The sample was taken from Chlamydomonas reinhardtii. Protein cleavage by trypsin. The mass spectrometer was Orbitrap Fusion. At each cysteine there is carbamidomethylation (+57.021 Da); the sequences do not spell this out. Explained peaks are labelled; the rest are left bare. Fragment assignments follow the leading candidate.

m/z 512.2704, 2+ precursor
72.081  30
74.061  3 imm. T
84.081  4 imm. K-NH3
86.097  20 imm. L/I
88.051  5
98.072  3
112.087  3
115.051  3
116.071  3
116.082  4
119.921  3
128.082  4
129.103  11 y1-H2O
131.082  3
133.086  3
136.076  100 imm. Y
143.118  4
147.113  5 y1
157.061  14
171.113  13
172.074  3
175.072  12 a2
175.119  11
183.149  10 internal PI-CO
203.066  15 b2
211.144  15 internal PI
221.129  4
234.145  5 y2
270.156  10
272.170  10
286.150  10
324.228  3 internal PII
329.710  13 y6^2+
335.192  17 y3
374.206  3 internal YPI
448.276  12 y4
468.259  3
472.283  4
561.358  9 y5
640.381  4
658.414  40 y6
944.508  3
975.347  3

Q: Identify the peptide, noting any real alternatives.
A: SDYPIITSK (0.99)

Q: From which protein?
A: NAD(P)H dehydrogenase (quinone) (CHLRE_10g456050v5, Q19VH4), residues 57 to 65.

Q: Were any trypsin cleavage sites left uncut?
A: Zero.

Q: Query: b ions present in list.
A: b2.